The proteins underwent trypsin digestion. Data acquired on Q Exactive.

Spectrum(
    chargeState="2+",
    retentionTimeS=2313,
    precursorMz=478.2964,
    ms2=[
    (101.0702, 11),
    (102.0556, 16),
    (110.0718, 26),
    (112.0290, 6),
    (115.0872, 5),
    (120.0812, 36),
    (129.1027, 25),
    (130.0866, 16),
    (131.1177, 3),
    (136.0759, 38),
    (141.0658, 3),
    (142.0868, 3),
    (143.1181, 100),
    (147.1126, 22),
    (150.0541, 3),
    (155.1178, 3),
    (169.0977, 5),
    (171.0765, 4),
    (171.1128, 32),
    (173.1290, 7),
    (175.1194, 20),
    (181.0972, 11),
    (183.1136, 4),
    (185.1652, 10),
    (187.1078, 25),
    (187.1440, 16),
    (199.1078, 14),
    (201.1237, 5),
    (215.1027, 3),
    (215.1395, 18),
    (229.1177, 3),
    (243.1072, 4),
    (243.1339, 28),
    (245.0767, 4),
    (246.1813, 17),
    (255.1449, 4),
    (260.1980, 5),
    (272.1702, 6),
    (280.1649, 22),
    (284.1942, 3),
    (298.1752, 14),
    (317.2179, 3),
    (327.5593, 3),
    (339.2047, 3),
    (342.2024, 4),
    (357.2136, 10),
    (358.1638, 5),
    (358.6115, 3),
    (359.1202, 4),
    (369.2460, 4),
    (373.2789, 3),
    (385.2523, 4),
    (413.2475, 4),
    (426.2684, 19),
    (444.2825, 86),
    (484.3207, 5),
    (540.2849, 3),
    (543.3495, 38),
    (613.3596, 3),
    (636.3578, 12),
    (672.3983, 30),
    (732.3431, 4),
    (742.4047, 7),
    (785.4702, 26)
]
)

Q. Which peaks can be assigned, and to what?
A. [(102.0556, "imm. E"), (129.1027, "y1-18"), (130.0866, "y1-17"), (143.1181, "a2"), (147.1126, "y1"), (171.1128, "b2"), (173.1290, "internal TV-28"), (181.0972, "internal PT-18"), (183.1136, "internal TV-18"), (199.1078, "internal PT"), (201.1237, "internal TV"), (215.1395, "internal IE-28"), (229.1177, "internal EV"), (243.1339, "internal IE"), (246.1813, "y2"), (280.1649, "internal VPT-18"), (284.1942, "b3"), (298.1752, "internal VPT"), (342.2024, "internal VIE"), (426.2684, "y4-18"), (444.2825, "y4"), (543.3495, "y5"), (672.3983, "y6"), (785.4702, "y7")]

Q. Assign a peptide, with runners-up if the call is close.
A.
1. AVIEVPTVK: very strong, 99%